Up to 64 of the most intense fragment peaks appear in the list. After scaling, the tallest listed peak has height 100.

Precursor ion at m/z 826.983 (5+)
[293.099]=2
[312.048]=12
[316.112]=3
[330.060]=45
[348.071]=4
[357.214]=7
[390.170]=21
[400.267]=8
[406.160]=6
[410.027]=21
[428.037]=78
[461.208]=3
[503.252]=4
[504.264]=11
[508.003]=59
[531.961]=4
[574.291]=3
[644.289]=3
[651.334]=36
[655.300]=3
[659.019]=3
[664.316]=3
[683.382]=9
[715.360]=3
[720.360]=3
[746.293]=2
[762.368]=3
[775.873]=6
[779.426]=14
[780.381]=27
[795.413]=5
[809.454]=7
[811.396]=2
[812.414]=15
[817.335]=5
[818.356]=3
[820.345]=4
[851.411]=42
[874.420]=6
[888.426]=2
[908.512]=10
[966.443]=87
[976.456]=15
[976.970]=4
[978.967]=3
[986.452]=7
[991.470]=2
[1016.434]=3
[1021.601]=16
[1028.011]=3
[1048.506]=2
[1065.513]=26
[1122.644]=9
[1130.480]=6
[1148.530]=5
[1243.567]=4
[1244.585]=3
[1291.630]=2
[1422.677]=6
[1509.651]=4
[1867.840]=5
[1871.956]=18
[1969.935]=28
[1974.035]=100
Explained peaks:
ion	m/z
y4+	504.26
y5+	651.33
y6+	780.38
y7+	851.41
y8+	966.44
y9+	1065.51
y13+	1509.65
y23+++	818.36
b3+	390.17
b4+	503.25
b5+	574.29
b12+	1422.68
b13++	775.87
b14++	811.40
b18++	976.46
y3-H2O+	357.21
y6-H2O+	762.37
b10-H2O+	1148.53
b16-H2O++	874.42
int DAE	316.11
int EFE	406.16
int M[Oxidation]EIA	461.21
Top candidate: LM[Oxidation]EIAQQQHAQQQAGSADAQASNAKDDDVVDAEFEEVK
Confidence in the match: 0.70
Alternatives: LM[Oxidation]EIAQQQHAQQQAGSAEASANNAKDDDVVDAEFEEVK, probability 0.15; other, probability 0.15

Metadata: Digested with trypsin.